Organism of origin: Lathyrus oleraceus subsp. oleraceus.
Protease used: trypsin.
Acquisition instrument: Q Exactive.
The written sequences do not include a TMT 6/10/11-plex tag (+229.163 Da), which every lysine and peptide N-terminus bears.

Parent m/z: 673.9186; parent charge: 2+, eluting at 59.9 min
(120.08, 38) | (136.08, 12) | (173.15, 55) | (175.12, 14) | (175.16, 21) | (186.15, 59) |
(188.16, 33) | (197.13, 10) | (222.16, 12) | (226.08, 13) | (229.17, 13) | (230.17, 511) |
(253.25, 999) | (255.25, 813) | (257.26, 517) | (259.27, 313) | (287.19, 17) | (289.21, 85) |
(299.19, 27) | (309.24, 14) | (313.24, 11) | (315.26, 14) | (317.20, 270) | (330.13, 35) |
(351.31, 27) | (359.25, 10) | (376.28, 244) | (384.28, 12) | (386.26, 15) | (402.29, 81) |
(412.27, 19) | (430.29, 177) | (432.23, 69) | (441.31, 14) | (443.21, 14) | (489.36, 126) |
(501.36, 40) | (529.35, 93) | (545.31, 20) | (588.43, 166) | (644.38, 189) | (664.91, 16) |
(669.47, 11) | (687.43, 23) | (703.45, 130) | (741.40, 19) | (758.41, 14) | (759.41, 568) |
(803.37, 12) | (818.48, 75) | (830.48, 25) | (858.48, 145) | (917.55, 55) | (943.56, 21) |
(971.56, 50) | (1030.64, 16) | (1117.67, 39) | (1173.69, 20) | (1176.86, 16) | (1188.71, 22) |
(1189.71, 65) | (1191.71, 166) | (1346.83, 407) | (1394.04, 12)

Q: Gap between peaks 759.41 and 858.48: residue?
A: The residue matching the gap of 99.07 is valine (V), residue mass 99.07.

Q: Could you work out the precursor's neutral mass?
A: First m/z − 1.00728, then × 2: 1345.823 Da.

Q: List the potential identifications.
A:
1. SLVDDVLK (good)

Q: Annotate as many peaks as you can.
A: 230.17 = tag ion, 289.21 = a1, 317.20 = b1, 330.13 = int. VDD, 359.25 = y1-NH3, 376.28 = y1, 402.29 = a2, 412.27 = b2-H2O, 430.29 = b2, 443.21 = int. LVDD, 489.36 = y2, 501.36 = a3, 529.35 = b3, 588.43 = y3, 644.38 = b4, 664.91 = prec-H2O²⁺, 703.45 = y4, 741.40 = b5-H2O, 759.41 = b5, 818.48 = y5, 830.48 = a6, 858.48 = b6, 917.55 = y6, 943.56 = a7, 971.56 = b7, 1030.64 = y7, 1346.83 = prec

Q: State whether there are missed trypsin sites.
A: No, none.

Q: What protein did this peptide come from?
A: Probable voltage-gated potassium channel subunit beta (KIW84_061311, A0A9D4W4P0, Pisum sativum), residues 242 to 249; it is shared, with other genes numbering 1.

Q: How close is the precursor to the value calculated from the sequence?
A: The m/z should be 673.9184 in theory, so the error is +0.3 ppm.

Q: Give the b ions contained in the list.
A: b1, b2, b3, b4, b5, b6 and b7.